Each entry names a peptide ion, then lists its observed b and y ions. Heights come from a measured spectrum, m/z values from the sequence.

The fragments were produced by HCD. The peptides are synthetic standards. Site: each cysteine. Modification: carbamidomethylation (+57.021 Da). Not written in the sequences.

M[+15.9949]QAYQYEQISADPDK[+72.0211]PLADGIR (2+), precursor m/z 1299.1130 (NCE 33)
175.119 -> 8.4 <y1>
276.101 -> 28.9 <b2>
345.224 -> 44.3 <y3>
347.138 -> 45.3 <b3>
460.251 -> 7.7 <y4>
510.202 -> 13.7 <b4>
531.289 -> 5.5 <y5>
638.260 -> 8.3 <b5>
741.425 -> 31.0 <y7>
801.324 -> 4.3 <b6>
930.366 -> 5.0 <b7>
941.541 -> 42.4 <y8>
1058.425 -> 3.4 <b8>
1153.621 -> 100.0 <y10>
1268.648 -> 15.0 <y11>
1339.685 -> 8.7 <y12>
1426.717 -> 33.1 <y13>
1539.801 -> 5.3 <y14>
1667.860 -> 4.3 <y15>

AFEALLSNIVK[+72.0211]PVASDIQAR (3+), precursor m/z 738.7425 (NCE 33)
175.119 -> 9.0 <y1>
219.113 -> 11.1 <b2>
348.155 -> 9.8 <b3>
419.193 -> 8.8 <b4>
478.762 -> 6.1 <y9++>
487.299 -> 10.3 <y4>
532.277 -> 8.1 <b5>
578.820 -> 5.2 <y10++>
602.326 -> 3.3 <y5>
645.361 -> 2.0 <b6>
689.358 -> 12.5 <y6>
732.393 -> 3.2 <b7>
760.395 -> 26.6 <y7>
846.436 -> 3.9 <b8>
859.463 -> 8.8 <y8>
956.516 -> 100.0 <y9>
959.520 -> 11.5 <b9>
1156.632 -> 13.4 <y10>
1255.700 -> 5.0 <y11>

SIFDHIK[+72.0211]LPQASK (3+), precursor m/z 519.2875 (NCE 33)
147.113 -> 13.5 <y1>
201.123 -> 29.8 <b2>
234.145 -> 24.9 <y2>
265.650 -> 6.7 <y5++>
305.182 -> 26.4 <y3>
357.184 -> 1.3 <b6++>
433.241 -> 5.1 <y4>
478.792 -> 2.0 <y8++>
530.293 -> 100.0 <y5>
547.322 -> 54.1 <y9++>
562.311 -> 1.5 <b9++>
600.278 -> 5.8 <b5>
604.835 -> 17.2 <y10++>
643.377 -> 32.3 <y6>
678.370 -> 74.9 <y11++>
713.362 -> 42.9 <b6>
734.912 -> 4.0 <y12++>
843.493 -> 58.0 <y7>
913.478 -> 6.5 <b7>
956.578 -> 29.9 <y8>
1026.562 -> 1.8 <b8>
1093.636 -> 2.4 <y9>
1123.615 -> 3.7 <b9>
1208.663 -> 1.0 <y10>

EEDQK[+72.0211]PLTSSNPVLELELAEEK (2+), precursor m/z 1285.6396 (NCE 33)
259.092 -> 25.6 <b2>
276.155 -> 26.0 <y2>
405.198 -> 22.2 <y3>
476.235 -> 42.4 <y4>
502.178 -> 25.7 <b4>
589.319 -> 56.1 <y5>
702.294 -> 38.6 <b5>
718.362 -> 46.6 <y6>
831.446 -> 47.7 <y7>
960.488 -> 34.1 <y8>
1073.573 -> 25.2 <y9>
1269.694 -> 100.0 <y11>
1557.801 -> 31.3 <y14>
1658.848 -> 23.6 <y15>
1868.985 -> 72.0 <y17>

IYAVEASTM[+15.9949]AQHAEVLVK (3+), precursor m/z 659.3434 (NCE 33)
147.113 -> 60.6 <y1>
246.181 -> 36.8 <y2>
277.155 -> 100.0 <b2>
348.192 -> 47.4 <b3>
359.265 -> 20.2 <y3>
458.334 -> 10.8 <y4>
571.305 -> 10.6 <y10++>
587.376 -> 7.3 <y5>
621.829 -> 14.0 <y11++>
658.413 -> 14.7 <y6>
659.808 -> 12.4 <b12++>
665.345 -> 20.8 <y12++>
700.864 -> 37.5 <y13++>
765.385 -> 34.4 <y14++>
795.472 -> 27.7 <y7>
814.919 -> 22.1 <y15++>
850.438 -> 35.1 <y16++>
923.531 -> 11.1 <y8>
931.969 -> 7.8 <y17++>
994.568 -> 25.2 <y9>
1141.603 -> 11.0 <y10>
1242.651 -> 5.9 <y11>
1329.683 -> 11.1 <y12>
1400.720 -> 5.8 <y13>